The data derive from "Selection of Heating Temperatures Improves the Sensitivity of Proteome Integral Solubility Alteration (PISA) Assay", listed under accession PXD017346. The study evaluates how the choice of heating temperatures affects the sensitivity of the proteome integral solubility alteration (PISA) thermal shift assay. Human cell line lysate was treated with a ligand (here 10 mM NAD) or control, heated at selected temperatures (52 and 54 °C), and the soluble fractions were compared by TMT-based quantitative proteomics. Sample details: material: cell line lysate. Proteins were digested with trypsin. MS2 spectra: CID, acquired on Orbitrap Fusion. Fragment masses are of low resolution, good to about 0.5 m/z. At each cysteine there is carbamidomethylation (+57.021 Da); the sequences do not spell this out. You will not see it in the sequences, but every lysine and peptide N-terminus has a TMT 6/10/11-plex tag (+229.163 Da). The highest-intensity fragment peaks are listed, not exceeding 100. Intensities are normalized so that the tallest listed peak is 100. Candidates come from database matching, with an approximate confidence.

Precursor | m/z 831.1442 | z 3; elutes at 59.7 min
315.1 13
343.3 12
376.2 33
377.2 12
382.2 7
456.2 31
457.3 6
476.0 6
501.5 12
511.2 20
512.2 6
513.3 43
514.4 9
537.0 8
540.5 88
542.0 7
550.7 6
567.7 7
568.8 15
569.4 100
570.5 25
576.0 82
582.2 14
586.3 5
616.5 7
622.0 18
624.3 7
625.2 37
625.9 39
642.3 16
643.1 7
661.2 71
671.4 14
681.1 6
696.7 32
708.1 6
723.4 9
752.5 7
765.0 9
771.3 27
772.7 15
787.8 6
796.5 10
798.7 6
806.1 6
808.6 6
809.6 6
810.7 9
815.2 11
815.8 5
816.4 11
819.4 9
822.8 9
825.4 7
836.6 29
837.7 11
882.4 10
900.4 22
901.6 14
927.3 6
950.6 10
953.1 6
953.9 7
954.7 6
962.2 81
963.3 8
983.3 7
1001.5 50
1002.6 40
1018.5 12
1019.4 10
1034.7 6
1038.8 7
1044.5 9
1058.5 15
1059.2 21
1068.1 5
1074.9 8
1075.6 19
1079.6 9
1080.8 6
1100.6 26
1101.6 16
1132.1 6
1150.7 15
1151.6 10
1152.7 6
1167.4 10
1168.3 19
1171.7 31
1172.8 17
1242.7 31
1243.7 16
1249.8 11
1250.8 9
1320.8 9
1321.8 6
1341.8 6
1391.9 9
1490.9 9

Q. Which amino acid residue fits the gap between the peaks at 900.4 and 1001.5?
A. The residue matching the gap of 101.1 is threonine (T), residue mass 101.0.

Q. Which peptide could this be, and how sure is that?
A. ILIPGINEAVAAVTEEEHK (99%)

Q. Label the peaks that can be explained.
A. b1 = 343.3, y1 = 376.2, b2 = 456.2, b2+i = 457.3, y6^2 = 501.5, y2 = 513.3, y2+i = 514.4, b8^2 = 540.5, b3 = 569.4, b3+i = 570.5, b9^2 = 576.0, y8^2 = 586.3, b10-H2O^2 = 616.5, y9^2 = 622.0, b10^2 = 625.9, y3 = 642.3, y3+i = 643.1, b11^2 = 661.2, y10^2 = 671.4, b12^2 = 696.7, b5 = 723.4, y12^2 or y4 = 771.3, b14^2 = 796.5, a6 = 808.6, y13-H2O^2 = 819.4, b6 = 836.6, b6+i = 837.7, y5 = 900.4, b7 = 950.6, y16-H2O^2 = 953.1, y16^2 = 962.2, y6 = 1001.5, y6+i = 1002.6, y17^2 = 1018.5, b18^2 = 1058.5, b8 = 1079.6, b8+i = 1080.8, y7 = 1100.6, y7+i = 1101.6, b9 = 1150.7, b9+i = 1151.6, y8 = 1171.7, y8+i = 1172.8, y9 = 1242.7, y9+i = 1243.7, b10 = 1249.8, b10+i = 1250.8, b11 = 1320.8, b11+i = 1321.8, y10 = 1341.8, b12 = 1391.9, b13 = 1490.9

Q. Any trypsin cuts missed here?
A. Missed cleavages: none.

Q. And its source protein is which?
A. Cytosolic non-specific dipeptidase (CNDP2, Q96KP4), residues 257 to 275.